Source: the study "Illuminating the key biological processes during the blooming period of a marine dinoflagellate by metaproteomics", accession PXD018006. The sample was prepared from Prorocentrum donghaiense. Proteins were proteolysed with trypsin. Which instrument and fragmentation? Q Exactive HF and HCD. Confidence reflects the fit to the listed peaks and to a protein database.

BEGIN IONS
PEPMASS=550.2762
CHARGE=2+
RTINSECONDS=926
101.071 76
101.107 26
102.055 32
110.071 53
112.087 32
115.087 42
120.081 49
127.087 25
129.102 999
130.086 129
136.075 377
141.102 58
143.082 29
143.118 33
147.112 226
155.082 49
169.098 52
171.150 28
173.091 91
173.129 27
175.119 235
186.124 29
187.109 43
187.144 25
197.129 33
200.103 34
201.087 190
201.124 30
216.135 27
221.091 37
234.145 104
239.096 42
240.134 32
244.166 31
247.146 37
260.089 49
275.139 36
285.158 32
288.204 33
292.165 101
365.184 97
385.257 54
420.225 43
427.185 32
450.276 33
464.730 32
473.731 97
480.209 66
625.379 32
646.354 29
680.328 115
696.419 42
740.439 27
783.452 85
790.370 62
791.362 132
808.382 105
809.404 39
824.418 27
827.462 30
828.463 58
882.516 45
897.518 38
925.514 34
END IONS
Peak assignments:
101.071 imm. Q
101.107 imm. K
129.102 y1-H2O
130.086 y1-NH3
136.075 imm. Y
147.112 y1
216.135 y2-H2O
234.145 y2
275.139 b2-NH3
292.165 b2
365.184 y3
420.225 b3
480.209 y4
680.328 y6
790.370 y7-H2O
791.362 y7-NH3
808.382 y7
Possible sequences:
1. YKQSIDMSK [0.99]
Formula: C47H78N12O16S | Calculated monoisotopic mass: 1098.5379 Da | Intensity explained: 55% | Bond coverage: 6 of 8 | Measured neutral mass: 1098.538 Da